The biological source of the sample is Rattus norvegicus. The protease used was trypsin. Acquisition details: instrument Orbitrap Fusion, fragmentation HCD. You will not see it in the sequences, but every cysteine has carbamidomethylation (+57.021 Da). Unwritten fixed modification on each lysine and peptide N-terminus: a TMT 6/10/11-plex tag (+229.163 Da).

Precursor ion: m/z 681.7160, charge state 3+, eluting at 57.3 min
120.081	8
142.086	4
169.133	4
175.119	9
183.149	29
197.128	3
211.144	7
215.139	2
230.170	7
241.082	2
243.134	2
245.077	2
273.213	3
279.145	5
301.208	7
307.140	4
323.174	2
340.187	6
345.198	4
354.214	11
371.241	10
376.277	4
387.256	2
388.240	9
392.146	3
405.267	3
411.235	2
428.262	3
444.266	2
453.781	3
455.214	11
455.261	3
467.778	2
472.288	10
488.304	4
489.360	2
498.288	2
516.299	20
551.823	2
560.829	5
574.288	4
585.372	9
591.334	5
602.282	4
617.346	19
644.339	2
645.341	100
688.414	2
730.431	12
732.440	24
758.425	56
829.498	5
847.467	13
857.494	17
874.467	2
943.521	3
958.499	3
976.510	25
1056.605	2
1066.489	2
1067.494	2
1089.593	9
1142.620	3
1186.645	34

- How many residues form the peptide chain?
  It has 16 residues.

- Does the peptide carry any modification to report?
  Negative.

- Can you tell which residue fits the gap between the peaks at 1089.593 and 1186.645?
  Delta = 97.052; match: proline (P) (residue mass 97.053).

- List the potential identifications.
  ASQELVPIEDFITPVR
Confidence in the match: 99%

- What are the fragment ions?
  645.341 [b4]; 758.425 [b5]; 1186.645 [y10]; 183.149 [PI-CO internal]; 976.510 [y8]; 732.440 [y6]; 516.299 [b3]; 617.346 [a4]; 857.494 [b6]; 847.467 [y7]; 730.431 [a5]; 455.214 [PIED internal]; 354.214 [y3-NH3]; 371.241 [y3]; 472.288 [y4]; 175.119 [y1]; 388.240 [b2]; 585.372 [y5]; 1089.593 [y9]; 120.081 [imm F]; 230.170 [cleaved tag]; 301.208 [b1]; 211.144 [PI internal]; 340.187 [PIE internal]; 829.498 [a6]; 169.133 [VP-CO internal]; 488.304 [a3]; 602.282 [PIEDF internal]; 197.128 [VP internal]; 455.261 [y4-NH3]; 392.146 [EDF internal]; 273.213 [a1]; 958.499 [y8-H2O]; 498.288 [b3-H2O]; 215.139 [IT internal]; 245.077 [ED internal]; 243.134 [EL internal]

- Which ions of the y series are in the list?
  y1, y3, y4, y5, y6, y7, y8, y9 and y10.